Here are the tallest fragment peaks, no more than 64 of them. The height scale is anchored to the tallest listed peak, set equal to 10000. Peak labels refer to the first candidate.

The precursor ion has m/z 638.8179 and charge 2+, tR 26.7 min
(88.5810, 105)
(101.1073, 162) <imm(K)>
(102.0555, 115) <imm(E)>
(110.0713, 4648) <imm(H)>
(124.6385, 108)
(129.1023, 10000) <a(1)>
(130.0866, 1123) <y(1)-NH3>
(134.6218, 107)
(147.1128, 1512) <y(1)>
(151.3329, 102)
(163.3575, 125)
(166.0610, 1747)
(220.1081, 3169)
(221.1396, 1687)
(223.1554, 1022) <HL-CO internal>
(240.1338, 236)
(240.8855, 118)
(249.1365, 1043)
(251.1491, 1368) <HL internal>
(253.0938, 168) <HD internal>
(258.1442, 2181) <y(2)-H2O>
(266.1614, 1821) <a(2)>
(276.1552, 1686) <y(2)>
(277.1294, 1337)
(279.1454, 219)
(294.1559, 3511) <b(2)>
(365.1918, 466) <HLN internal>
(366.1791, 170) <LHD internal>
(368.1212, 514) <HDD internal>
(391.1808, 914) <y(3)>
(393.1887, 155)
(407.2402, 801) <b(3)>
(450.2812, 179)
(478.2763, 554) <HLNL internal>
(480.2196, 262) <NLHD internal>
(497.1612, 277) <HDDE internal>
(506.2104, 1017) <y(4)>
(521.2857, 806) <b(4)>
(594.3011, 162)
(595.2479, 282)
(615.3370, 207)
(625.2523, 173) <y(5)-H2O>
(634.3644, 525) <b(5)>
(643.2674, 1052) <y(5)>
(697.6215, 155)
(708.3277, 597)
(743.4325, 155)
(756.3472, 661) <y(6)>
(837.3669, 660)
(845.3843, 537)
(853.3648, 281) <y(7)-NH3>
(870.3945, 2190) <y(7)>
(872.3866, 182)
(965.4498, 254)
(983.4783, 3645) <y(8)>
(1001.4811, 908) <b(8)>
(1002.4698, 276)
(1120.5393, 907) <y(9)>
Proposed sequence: [Carbamidomethyl]-VHLNLHDDEK
Confidence: 85%
Other candidates: something unlisted (confidence 15%)
Formula: C54H85N17O19; Calculated monoisotopic mass: 1275.6208 Da; Cleavages seen: 9 of 9; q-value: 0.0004; Protein: Chaperonin GroEL (groEL, P42383); Species: Helicobacter pylori; Observed mass: 1275.621 Da

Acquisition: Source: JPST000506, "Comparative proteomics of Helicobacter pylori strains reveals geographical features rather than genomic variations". Conditions of this sample: organism: Helicobacter pylori. Digestion: trypsin.